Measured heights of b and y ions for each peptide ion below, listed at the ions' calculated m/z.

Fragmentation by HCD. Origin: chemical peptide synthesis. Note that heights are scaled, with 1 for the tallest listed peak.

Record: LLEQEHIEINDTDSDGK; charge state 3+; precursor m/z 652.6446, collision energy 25
[147.113] 0.053 <y(1)>, [204.134] 0.059 <y(2)>, [227.175] 0.215 <b(2)>,
[356.218] 0.037 <b(3)>, [406.193] 0.053 <y(4)>, [482.715] 0.045 <y(9) 2+>,
[496.756] 0.043 <b(8) 2+>, [521.220] 0.045 <y(5)>, [622.268] 0.095 <y(6)>,
[667.833] 0.035 <b(11) 2+>, [672.307] 0.057 <y(12) 2+>, [736.829] 0.039 <y(13) 2+>,
[737.295] 0.058 <y(7)>, [800.858] 0.256 <y(14) 2+>, [851.338] 0.084 <y(8)>,
[865.379] 1.000 <y(15) 2+>, [921.921] 0.461 <y(16) 2+>, [964.422] 0.040 <y(9)>,
[992.505] 0.077 <b(8)>, [1093.464] 0.039 <y(10)>

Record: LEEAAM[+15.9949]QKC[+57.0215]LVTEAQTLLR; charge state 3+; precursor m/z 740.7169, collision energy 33
[175.119] 0.240 <y(1)>, [243.134] 0.407 <b(2)>, [288.203] 0.102 <y(2)>,
[372.177] 0.129 <b(3)>, [401.287] 0.072 <y(3)>, [443.214] 0.067 <b(4)>,
[459.223] 0.020 <b(8) 2+>, [466.264] 0.011 <y(8) 2+>, [502.335] 0.185 <y(4)>,
[514.251] 0.049 <b(5)>, [539.239] 0.104 <b(9) 2+>, [595.781] 0.051 <b(10) 2+>,
[630.393] 0.247 <y(5)>, [661.286] 0.016 <b(6)>, [695.839] 0.016 <b(12) 2+>,
[701.430] 0.501 <y(6)>, [716.403] 0.045 <y(12) 2+>, [789.345] 0.045 <b(7)>,
[830.473] 0.347 <y(7)>, [853.950] 0.072 <y(14) 2+>, [889.469] 0.079 <y(15) 2+>,
[917.440] 0.053 <b(8)>, [924.987] 0.080 <y(16) 2+>, [931.521] 1.000 <y(8)>,
[989.508] 0.147 <y(17) 2+>, [1030.589] 0.279 <y(9)>, [1054.030] 0.039 <y(18) 2+>,
[1077.470] 0.064 <b(9)>, [1143.673] 0.080 <y(10)>, [1190.554] 0.063 <b(10)>,
[1289.623] 0.020 <b(11)>, [1303.704] 0.121 <y(11)>, [1431.799] 0.017 <y(12)>

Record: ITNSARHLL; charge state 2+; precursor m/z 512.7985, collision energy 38
[132.102] 0.063 <y(1)>, [215.139] 0.224 <b(2)>, [245.186] 0.088 <y(2)>,
[382.245] 0.117 <y(3)>, [390.709] 0.129 <b(7) 2+>, [405.733] 0.054 <y(7) 2+>,
[456.257] 0.143 <y(8) 2+>, [538.346] 0.058 <y(4)>, [609.383] 0.167 <y(5)>,
[643.352] 0.227 <b(6)>, [696.415] 0.462 <y(6)>, [780.411] 0.277 <b(7)>,
[810.458] 1.000 <y(7)>, [893.495] 0.092 <b(8)>, [911.506] 0.885 <y(8)>

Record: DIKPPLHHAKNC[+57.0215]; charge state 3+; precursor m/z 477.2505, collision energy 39
[179.048] 1.000 <y(1)>, [229.118] 0.048 <b(2)>, [276.163] 0.012 <b(5) 2+>,
[293.091] 0.570 <y(2)>, [315.145] 0.286 <y(5) 2+>, [357.213] 0.029 <b(3)>,
[383.674] 0.202 <y(6) 2+>, [421.186] 0.355 <y(3)>, [454.266] 0.115 <b(4)>,
[469.764] 0.022 <b(8) 2+>, [488.743] 0.423 <y(8) 2+>, [492.223] 0.309 <y(4)>,
[537.269] 0.772 <y(9) 2+>, [601.317] 0.055 <y(10) 2+>, [626.352] 0.037 <b(11) 2+>,
[629.282] 0.434 <y(5)>, [664.403] 0.053 <b(6)>, [766.341] 0.183 <y(6)>,
[801.462] 0.048 <b(7)>, [879.425] 0.064 <y(7)>, [976.478] 0.210 <y(8)>,
[1073.531] 0.044 <y(9)>

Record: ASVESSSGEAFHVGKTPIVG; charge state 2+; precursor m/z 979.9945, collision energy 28
[159.076] 0.157 <b(2)>, [258.145] 0.198 <b(3)>, [385.245] 1.000 <y(4)>,
[387.187] 0.352 <b(4)>, [486.292] 0.185 <y(5)>, [671.409] 0.512 <y(7)>,
[786.904] 0.291 <y(16) 2+>, [787.876] 0.316 <b(16) 2+>, [836.402] 0.234 <b(17) 2+>,
[851.426] 0.250 <y(17) 2+>, [892.944] 0.612 <b(18) 2+>, [907.536] 0.353 <y(9)>,
[942.479] 0.511 <b(19) 2+>, [1125.641] 0.229 <y(11)>, [1189.512] 0.302 <b(12)>,
[1288.580] 0.569 <b(13)>, [1398.738] 0.299 <y(14)>, [1473.697] 0.268 <b(15)>,
[1485.770] 0.220 <y(15)>, [1572.802] 0.364 <y(16)>, [1574.745] 0.244 <b(16)>

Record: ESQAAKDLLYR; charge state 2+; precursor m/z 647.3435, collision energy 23
[175.119] 0.300 <y(1)>, [338.182] 0.224 <y(2)>, [345.140] 0.214 <b(3)>,
[416.178] 0.333 <b(4)>, [451.266] 0.135 <y(3)>, [475.277] 0.111 <y(8) 2+>,
[487.215] 0.324 <b(5)>, [539.306] 0.734 <y(9) 2+>, [564.350] 0.699 <y(4)>,
[582.822] 0.951 <y(10) 2+>, [615.310] 0.237 <b(6)>, [679.377] 0.922 <y(5)>,
[730.337] 0.518 <b(7)>, [807.472] 0.842 <y(6)>, [878.509] 1.000 <y(7)>,
[949.547] 0.827 <y(8)>, [956.505] 0.185 <b(9)>, [1119.568] 0.170 <b(10)>

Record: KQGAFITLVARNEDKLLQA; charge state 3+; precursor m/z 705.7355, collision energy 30
[218.114] 0.781 <y(2)>, [257.161] 0.279 <b(2)>, [331.198] 0.322 <y(3)>,
[373.713] 0.066 <b(7) 2+>, [385.219] 0.093 <b(4)>, [430.255] 0.033 <b(8) 2+>,
[444.282] 0.053 <y(4)>, [479.790] 0.052 <b(9) 2+>, [532.288] 0.118 <b(5)>,
[572.377] 0.132 <y(5)>, [579.317] 0.031 <y(10) 2+>, [593.359] 0.089 <b(11) 2+>,
[645.372] 0.199 <b(6)>, [685.394] 0.080 <y(12) 2+>, [687.404] 0.137 <y(6)>,
[714.902] 0.144 <b(13) 2+>, [735.917] 0.247 <y(13) 2+>, [746.420] 0.133 <b(7)>,
[772.415] 0.873 <b(14) 2+>, [792.459] 0.193 <y(14) 2+>, [836.462] 0.519 <b(15) 2+>,
[859.504] 0.153 <b(8)>, [865.994] 0.179 <y(15) 2+>, [893.005] 0.791 <b(16) 2+>,
[901.512] 0.102 <y(16) 2+>, [930.023] 1.000 <y(17) 2+>, [949.547] 0.772 <b(17) 2+>,
[958.572] 0.077 <b(9)>, [994.052] 0.622 <y(18) 2+>, [1086.590] 0.040 <y(9)>,
[1157.627] 0.061 <y(10)>, [1256.696] 0.065 <y(11)>

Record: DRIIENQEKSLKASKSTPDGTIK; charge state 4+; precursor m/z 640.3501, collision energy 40
[147.113] 1.000 <y(1)>, [260.197] 0.240 <y(2)>, [272.135] 0.292 <b(2)>,
[315.676] 0.206 <y(6) 2+>, [316.178] 0.060 <y(9) 3+>, [361.245] 0.136 <y(3)>,
[385.219] 0.297 <b(3)>, [418.266] 0.477 <y(4)>, [435.227] 0.066 <b(7) 2+>,
[498.303] 0.733 <b(4)>, [533.293] 0.121 <y(5)>, [607.312] 0.186 <b(10) 2+>,
[627.346] 0.955 <b(5)>, [630.346] 0.866 <y(6)>, [663.854] 0.062 <b(11) 2+>,
[731.393] 0.223 <y(7)>, [741.389] 0.552 <b(6)>, [818.425] 0.353 <y(8)>,
[869.448] 0.331 <b(7)>, [946.520] 0.068 <y(9)>, [998.490] 0.437 <b(8)>,
[1033.552] 0.072 <y(10)>, [1104.589] 0.086 <y(11)>, [1126.585] 0.112 <b(9)>

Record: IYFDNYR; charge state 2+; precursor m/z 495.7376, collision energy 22
[175.119] 0.005 <y(1)>, [277.155] 0.273 <b(2)>, [338.182] 0.009 <y(2)>,
[357.664] 0.027 <y(5) 2+>, [424.223] 0.012 <b(3)>, [439.196] 0.046 <y(6) 2+>,
[452.225] 0.039 <y(3)>, [539.250] 0.003 <b(4)>, [567.252] 0.112 <y(4)>,
[714.321] 1.000 <y(5)>, [877.384] 0.288 <y(6)>

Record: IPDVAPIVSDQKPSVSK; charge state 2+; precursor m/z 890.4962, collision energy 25
[211.144] 0.020 <b(2)>, [234.145] 0.026 <y(2)>, [326.171] 0.061 <b(3)>,
[425.239] 0.173 <b(4)>, [496.277] 0.582 <b(5)>, [517.298] 0.201 <y(5)>,
[642.862] 0.279 <y(12) 2+>, [678.380] 0.182 <y(13) 2+>, [706.413] 0.086 <b(7)>,
[727.914] 0.208 <y(14) 2+>, [773.452] 0.155 <y(7)>, [785.428] 0.137 <y(15) 2+>,
[805.482] 0.102 <b(8)>, [833.954] 0.552 <y(16) 2+>, [888.479] 0.031 <y(8)>,
[975.511] 0.165 <y(9)>, [1007.541] 0.183 <b(10)>, [1074.579] 0.128 <y(10)>,
[1263.694] 0.135 <b(12)>, [1284.716] 1.000 <y(12)>, [1355.753] 0.226 <y(13)>,
[1569.848] 0.068 <y(15)>

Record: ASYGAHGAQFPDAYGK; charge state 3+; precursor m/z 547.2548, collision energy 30
[147.113] 0.303 <y(1)>, [159.076] 0.364 <b(2)>, [204.134] 0.291 <y(2)>,
[325.661] 0.390 <y(6) 2+>, [367.198] 0.145 <y(3)>, [438.235] 0.256 <y(4)>,
[553.262] 0.214 <y(5)>, [587.257] 0.065 <b(6)>, [595.783] 0.138 <y(11) 2+>,
[650.314] 1.000 <y(6)>, [659.812] 0.285 <y(13) 2+>, [741.344] 0.464 <y(14) 2+>,
[784.860] 0.358 <y(15) 2+>, [797.383] 0.162 <y(7)>, [843.374] 0.269 <b(9)>,
[996.479] 0.079 <y(9)>, [1053.500] 0.160 <y(10)>

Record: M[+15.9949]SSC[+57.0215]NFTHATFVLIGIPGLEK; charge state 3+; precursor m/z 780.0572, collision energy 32
[147.113] 0.054 <y(1)>, [235.075] 0.128 <b(2)>, [276.155] 0.074 <y(2)>,
[389.239] 0.040 <y(3)>, [446.261] 0.043 <y(4)>, [526.700] 0.039 <b(9) 2+>,
[543.314] 1.000 <y(5)>, [577.224] 0.163 <b(10) 2+>, [650.758] 0.133 <b(11) 2+>,
[656.398] 0.090 <y(6)>, [700.292] 0.067 <b(12) 2+>, [713.419] 0.421 <y(7)>,
[826.503] 0.287 <y(8)>, [939.587] 0.166 <y(9)>, [1038.656] 0.045 <y(10)>,
[1153.440] 0.047 <b(10)>, [1300.509] 0.052 <b(11)>, [1399.577] 0.039 <b(12)>

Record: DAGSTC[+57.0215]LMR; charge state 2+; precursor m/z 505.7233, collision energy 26
[175.119] 0.143 <y(1)>, [187.071] 0.373 <b(2)>, [244.093] 0.185 <b(3)>,
[306.159] 0.101 <y(2)>, [331.125] 0.030 <b(4)>, [340.665] 0.025 <y(5) 2+>,
[419.243] 0.108 <y(3)>, [579.274] 0.249 <y(4)>, [680.322] 0.428 <y(5)>,
[767.354] 0.368 <y(6)>, [824.375] 1.000 <y(7)>

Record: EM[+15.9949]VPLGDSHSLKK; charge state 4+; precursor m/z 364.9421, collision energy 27
[147.113] 0.537 <y(1)>, [275.208] 0.110 <y(2)>, [277.085] 0.217 <b(2)>,
[350.211] 0.267 <y(6) 2+>, [376.154] 0.506 <b(3)>, [436.235] 1.000 <y(8) 2+>,
[473.206] 0.167 <b(4)>, [475.324] 0.152 <y(4)>, [492.777] 0.157 <y(9) 2+>